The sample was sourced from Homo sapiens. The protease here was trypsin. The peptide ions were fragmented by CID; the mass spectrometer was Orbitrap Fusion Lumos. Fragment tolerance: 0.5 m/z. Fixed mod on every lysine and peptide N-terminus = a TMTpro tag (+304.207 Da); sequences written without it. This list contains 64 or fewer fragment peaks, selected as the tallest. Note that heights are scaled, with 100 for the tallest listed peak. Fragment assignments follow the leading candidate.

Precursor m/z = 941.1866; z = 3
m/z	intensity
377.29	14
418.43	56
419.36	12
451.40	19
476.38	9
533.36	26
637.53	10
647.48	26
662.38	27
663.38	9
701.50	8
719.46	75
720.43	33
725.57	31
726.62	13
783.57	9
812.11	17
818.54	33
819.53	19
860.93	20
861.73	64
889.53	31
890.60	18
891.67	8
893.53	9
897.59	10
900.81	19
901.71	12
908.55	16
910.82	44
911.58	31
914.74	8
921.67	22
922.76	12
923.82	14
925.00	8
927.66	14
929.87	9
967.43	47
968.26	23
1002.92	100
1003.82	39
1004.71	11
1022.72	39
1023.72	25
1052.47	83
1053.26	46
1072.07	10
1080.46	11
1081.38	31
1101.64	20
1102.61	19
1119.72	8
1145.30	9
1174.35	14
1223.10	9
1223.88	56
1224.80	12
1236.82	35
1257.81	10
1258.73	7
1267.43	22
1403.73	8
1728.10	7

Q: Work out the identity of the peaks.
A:
y(3)	377.29
y(4)	476.38
y(5)	533.36
y(6)	662.38
y(7)	719.46
y(8)	818.54
y(9)	889.53
y(11)	1101.64
y(13)	1257.81
y(19)(2+)	900.81
b(1)	418.43
b(4)	725.57
b(6)	921.67
b(7)	1022.72
b(8)	1119.72
b(15)(2+)	860.93
b(16)(2+)	910.82
b(17)(2+)	967.43
b(18)(2+)	1002.92
b(19)(2+)	1052.47
b(23)(2+)	1223.10
y(7)-H2O	701.50
b(21)(2+) or y(24)-H2O(2+)	1145.30
b(1) 13C	419.36
y(6) 13C	663.38
y(7) 13C	720.43
b(4) 13C	726.62
y(8) 13C	819.53
y(9) 13C	890.60
b(6) 13C	922.76
b(7) 13C	1023.72
y(13) 13C	1258.73

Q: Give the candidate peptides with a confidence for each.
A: LPPLPVTPGMEGAGVVIAVGEGVSDR
Confidence in the match: near certain

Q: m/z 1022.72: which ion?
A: The peak at m/z 1022.72 comes from b(7), that is, the first 7 residues (LPPLPVT), charge 1+.

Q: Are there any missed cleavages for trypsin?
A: None were missed.